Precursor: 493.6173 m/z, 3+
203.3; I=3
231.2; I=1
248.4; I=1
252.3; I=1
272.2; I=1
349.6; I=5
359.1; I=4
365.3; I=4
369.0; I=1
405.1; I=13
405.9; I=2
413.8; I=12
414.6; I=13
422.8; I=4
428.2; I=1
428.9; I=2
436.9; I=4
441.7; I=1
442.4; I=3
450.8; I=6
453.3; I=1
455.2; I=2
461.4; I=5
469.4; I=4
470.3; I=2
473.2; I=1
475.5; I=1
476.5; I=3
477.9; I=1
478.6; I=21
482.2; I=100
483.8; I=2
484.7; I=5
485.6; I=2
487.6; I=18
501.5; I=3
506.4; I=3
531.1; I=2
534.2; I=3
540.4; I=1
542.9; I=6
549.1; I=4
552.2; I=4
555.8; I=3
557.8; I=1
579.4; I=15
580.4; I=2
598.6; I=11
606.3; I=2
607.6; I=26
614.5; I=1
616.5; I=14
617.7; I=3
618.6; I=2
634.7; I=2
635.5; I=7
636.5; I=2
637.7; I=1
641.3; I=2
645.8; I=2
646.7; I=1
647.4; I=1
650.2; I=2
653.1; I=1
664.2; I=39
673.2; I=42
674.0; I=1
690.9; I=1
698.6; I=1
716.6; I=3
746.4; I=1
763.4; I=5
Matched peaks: 365.3 y3+ +LAR(+6) | 579.4 y5+ +TL | 716.6 y6+ +H | 422.8 y7++ +Q | 487.6 y8++ +E | 616.5 y10++ +EE | 673.2 y11++ +L | 506.4 b4+ | 635.5 b5+ +E | 763.4 b6+ +Q | 450.8 b7++ +H | 501.5 b8++ +T | 413.8 y7-H2O++ | 664.2 y11-H2O++ | 478.6 y4+ or y8-H2O++ | 580.4 y5+ 13C | 636.5 b5+ 13C
Sequences that fit:
1. K(+6)LEEEQHTLLAR(+6), 0.99
Mods: a heavy SILAC label on K1 and a heavy SILAC label on R12
Calculated mass: 1477.8291 Da
Explained intensity: 42%
Bonds covered: 8 of 11
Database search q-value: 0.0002
Protein's organism: Mus musculus
Observed mass: 1477.830 Da

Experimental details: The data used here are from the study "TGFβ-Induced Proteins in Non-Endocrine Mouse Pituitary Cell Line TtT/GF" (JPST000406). Taxonomy: Mus musculus. Sample details: strain: TtT/GF; material: cultured cells; silac mix: vehicle (light) and TGFβ (heavy); fraction: fraction 9. Digested with trypsin. Note that the instrument was LTQ Orbitrap. The fragment scans are low resolution (about ±0.5 m/z).